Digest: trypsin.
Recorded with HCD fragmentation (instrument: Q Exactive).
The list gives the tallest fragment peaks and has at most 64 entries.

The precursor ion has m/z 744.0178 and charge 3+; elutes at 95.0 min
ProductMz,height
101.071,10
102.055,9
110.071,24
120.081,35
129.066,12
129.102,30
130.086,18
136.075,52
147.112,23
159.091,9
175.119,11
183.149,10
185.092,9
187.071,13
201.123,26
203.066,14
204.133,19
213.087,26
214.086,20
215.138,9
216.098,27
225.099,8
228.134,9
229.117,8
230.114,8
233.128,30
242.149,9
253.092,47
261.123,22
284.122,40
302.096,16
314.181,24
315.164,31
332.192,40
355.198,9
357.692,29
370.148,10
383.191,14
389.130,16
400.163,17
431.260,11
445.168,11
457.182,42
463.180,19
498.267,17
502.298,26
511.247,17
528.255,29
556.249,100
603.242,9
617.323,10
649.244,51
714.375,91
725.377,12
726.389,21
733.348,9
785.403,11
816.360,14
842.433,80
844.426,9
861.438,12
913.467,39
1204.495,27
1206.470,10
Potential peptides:
1) DHFGVPYSDADIAGAPDAVQGK (confident)
Modified residues: none | Molecular formula: C98H144N26O34 | Share of listed intensity explained: 84% | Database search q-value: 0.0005 | Measured neutral mass: 2229.032 Da
Fragment annotation: y(1) +K 147.112; y(2) +G 204.133; y(3) +Q 332.192; y(4) +V 431.260; y(5) +A 502.298; y(6) +D 617.323; y(7) +P 714.375; y(7) 2+ 357.692; y(9) +GA 842.433; y(10) +A 913.467; b(2) +DH 253.092; b(3) +F 400.163; b(4) +G 457.182; b(5) +V 556.249; b(7) +PY 816.360; b(11) 1204.495; y(1)-H2O 129.102; y(1)-NH3 130.086; y(3)-H2O 314.181; y(3)-NH3 315.164; a(2) 225.099; a(5) 528.255; internal AG 129.066; internal PD-CO 185.092; internal DA 187.071; internal DI-CO 201.123; internal SD 203.066; internal PD 213.087; internal VQ 228.134; internal DI 229.117; internal PY-CO 233.128; internal IAG 242.149; internal PY 261.123; internal APD 284.122; internal DAD 302.096; internal PDAV 383.191; internal SDAD 389.130; internal PYSD 463.180; internal PDAVQ 511.247; internal PYSDAD 649.244; immonium Q 101.071; immonium H 110.071; immonium F 120.081; immonium Y 136.075